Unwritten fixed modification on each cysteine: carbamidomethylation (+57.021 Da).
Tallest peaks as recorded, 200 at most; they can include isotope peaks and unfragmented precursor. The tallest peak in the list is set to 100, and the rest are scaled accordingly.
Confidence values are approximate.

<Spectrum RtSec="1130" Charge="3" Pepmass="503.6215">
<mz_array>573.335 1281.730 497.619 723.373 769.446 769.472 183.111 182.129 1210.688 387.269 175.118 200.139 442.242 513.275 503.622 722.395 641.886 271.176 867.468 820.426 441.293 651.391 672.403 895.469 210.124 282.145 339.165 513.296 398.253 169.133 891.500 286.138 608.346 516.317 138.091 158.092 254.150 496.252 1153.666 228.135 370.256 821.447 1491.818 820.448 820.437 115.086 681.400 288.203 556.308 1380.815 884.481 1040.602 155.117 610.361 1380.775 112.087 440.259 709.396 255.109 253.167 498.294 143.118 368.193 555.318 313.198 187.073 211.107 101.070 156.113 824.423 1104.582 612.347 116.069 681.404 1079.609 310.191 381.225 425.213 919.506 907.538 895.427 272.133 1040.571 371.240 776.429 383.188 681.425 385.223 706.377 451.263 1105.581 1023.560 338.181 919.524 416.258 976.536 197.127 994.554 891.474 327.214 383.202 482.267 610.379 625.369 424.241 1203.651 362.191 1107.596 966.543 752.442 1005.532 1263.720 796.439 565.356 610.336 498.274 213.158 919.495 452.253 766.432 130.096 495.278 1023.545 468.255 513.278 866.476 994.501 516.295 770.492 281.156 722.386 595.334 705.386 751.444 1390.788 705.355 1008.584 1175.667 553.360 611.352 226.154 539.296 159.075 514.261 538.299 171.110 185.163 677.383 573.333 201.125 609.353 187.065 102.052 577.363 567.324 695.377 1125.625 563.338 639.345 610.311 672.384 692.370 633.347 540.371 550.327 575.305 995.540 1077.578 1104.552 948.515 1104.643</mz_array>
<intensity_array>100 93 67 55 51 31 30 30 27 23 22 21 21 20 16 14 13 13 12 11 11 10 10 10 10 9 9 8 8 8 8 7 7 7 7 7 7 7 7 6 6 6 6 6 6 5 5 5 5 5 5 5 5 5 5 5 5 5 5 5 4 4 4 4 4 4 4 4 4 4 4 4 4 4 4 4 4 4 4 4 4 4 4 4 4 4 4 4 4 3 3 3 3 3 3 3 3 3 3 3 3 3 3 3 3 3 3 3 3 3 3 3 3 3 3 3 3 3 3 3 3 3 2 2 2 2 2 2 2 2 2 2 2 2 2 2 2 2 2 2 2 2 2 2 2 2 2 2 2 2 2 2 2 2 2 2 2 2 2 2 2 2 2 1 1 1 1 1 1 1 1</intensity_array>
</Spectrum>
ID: QVAGLRDPVGEVLR
Estimated confidence: 0.99
Mods: none
Molecular formula: C65H113N21O20
Theoretical neutral mass: 1507.8471 Da
Matched intensity: 62%
Backbone bonds with an ion: 13 of 13
Residues the ladder does not order: none
Ion assignments:
ion	m/z
a1+	101.070
Imm-R-NH3	112.087
y1-NH3+	158.092
int(PV-CO)	169.133
y1+	175.118
int(VL-CO)	185.163
int(PV)	197.127
a2+	200.139
b2-H2O+	210.124
b2-NH3+	211.107
int(VL)	213.158
b2+	228.135
int(PVG)	254.150
a3+	271.176
int(RD)	272.133
b3-H2O+	281.156
b3-NH3+	282.145
int(VGE)	286.138
y2+	288.203
b6++	313.198
int(GLR)	327.214
b4-H2O+	338.181
b4-NH3+	339.165
b7-NH3++	362.191
y3+	387.269
int(AGLR)	398.253
int(GLRD)	442.242
b5-H2O+	451.263
b5-NH3+	452.253
int(RDPV)	468.255
precursor-H2O+++	497.619
y4-H2O+	498.294
precursor+++	503.622
y4+	516.317
y5-H2O+	555.318
y5-NH3+	556.308
y5+	573.335
b6-NH3+	608.346
b6-NH3+ iso1	609.353
b6+	625.369
y6+	672.403
b7-H2O+	722.395
b7-NH3+	723.373
y7-H2O+	751.444
y7-NH3+	752.442
y7+	769.446
b8-NH3+	820.426
y8-H2O+	866.476
y8-NH3+	867.468
y8+	884.481
b9-NH3+	919.506
b10-NH3+	976.536
y9-NH3+	1023.560
y9+	1040.571
b11-H2O+	1104.582
b11-H2O+ iso1	1105.581
y10+	1153.666
b12-H2O+	1203.651
y11+	1210.688
y12-H2O+	1263.720
y12+	1281.730
y13+	1380.815

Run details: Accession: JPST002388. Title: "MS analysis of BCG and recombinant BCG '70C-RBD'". The protease used was trypsin. Recorded on TripleTOF 5600.